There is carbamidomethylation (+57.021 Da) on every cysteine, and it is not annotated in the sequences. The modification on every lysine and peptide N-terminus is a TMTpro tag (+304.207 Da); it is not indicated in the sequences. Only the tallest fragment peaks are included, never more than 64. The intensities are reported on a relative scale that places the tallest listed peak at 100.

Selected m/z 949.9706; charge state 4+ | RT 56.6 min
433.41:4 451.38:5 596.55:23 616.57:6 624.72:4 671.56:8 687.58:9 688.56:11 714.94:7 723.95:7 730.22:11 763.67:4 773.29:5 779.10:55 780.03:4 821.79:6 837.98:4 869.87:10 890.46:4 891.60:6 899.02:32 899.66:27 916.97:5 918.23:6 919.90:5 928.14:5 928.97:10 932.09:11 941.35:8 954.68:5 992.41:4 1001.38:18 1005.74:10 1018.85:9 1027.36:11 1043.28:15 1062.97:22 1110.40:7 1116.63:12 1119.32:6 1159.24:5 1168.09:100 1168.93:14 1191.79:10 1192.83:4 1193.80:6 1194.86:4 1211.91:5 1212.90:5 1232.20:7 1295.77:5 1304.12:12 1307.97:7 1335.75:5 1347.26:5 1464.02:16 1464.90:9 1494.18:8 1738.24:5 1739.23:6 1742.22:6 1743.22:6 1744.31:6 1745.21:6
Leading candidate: QTNN(+0.98)QNWGSQPIAQQPLQGGDHSGNYGYK
ID confidence: speculative
Alternatives: QTN(+0.98)NQNWGSQPIAQQPLQGGDHSGNYGYK (speculative); QTNNQNWGSQPIAQQ(+0.98)PLQGGDHSGNYGYK (speculative); QTNNQNWGSQPIAQ(+0.98)QPLQGGDHSGNYGYK (speculative)
Precursor neutral mass: 3795.853 Da
Labelled peaks (top candidate):
- 433.41: b1
- 451.38: y1
- 596.55: y2-H2O or b7^2+
- 671.56: y3
- 730.22: y11^2+
- 763.67: b4
- 779.10: y19^3+
- 869.87: y22^3+
- 891.60: b5
- 899.02: y14^2+
- 928.14: b14-H2O^2+
- 1001.38: b15^2+
- 1005.74: y6
- 1027.36: y16^2+
- 1062.97: y17^2+
- 1119.32: y18^2+
- 1168.09: y19^2+
- 1191.79: b7
- 1192.83: b7 isotope
- 1304.12: y22^2+
- 1335.75: b9
- 1464.02: b10
- 1464.90: b10 isotope

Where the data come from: The material is from Homo sapiens. Experimental condition: strain: Ramos; material: cells. The peptides result from digestion with trypsin. Fragmentation | CID. Expect fragment mass errors of up to 0.5 m/z.